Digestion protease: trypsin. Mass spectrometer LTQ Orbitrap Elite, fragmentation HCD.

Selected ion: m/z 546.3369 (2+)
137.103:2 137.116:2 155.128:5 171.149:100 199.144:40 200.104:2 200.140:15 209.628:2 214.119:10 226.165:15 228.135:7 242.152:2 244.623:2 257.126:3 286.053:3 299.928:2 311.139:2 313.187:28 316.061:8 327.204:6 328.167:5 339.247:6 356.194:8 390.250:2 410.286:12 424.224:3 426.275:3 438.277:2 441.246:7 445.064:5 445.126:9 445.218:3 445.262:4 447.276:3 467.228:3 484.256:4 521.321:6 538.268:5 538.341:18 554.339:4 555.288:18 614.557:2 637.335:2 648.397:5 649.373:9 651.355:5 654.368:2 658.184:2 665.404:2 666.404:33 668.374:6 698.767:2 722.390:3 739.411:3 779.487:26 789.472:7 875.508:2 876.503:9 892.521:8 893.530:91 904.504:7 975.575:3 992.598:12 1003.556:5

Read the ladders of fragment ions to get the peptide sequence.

Given a precursor m/z of 546.3369 and a charge of 2+, the neutral mass equals 1090.659 Da.

y series, C-terminal residue first, counted from water plus a proton (19.018):
y1 155.128: +136.110 = K(+8.01)
y2 226.165: +71.037 = A
y3 339.247: +113.082 = L/I
y4 410.286: +71.039 = A
y5 538.341: +128.055 = Q
y6 666.404: +128.063 = Q
y7 779.487: +113.083 = L/I
y8 893.530: +114.043 = N
y9 992.598: +99.068 = V
What remains between the final y ion and the whole peptide (MH+)? 99.07 = V

b ions, from the N-terminus, starting at a proton (1.007):
b2 199.144: +198.137 = perhaps V + V
b3 313.187: +114.043 = N
b4 426.275: +113.088 = L/I

The peptide matched here is VVNLQQAIAK(+8); its mass is calculated as 1090.659 Da. The ladders do not distinguish L from I.

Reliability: 0.99
Matched peaks: 137.116 y1-H2O, 155.128 y1, 171.149 a2, 199.144 b2, 200.104 internal QA, 200.140 internal NL-CO, 214.119 internal VN, 226.165 y2, 228.135 internal NL, 242.152 internal LQ, 257.126 internal QQ, 313.187 b3, 327.204 internal VNL, 328.167 internal QQA, 339.247 y3, 356.194 internal NLQ, 390.250 y7 2+, 410.286 y4, 426.275 b4, 441.246 internal LQQA, 484.256 internal NLQQ, 521.321 y5-NH3, 538.341 y5, 649.373 y6-NH3, 666.404 y6, 779.487 y7, 876.503 y8-NH3, 893.530 y8, 975.575 y9-NH3, 992.598 y9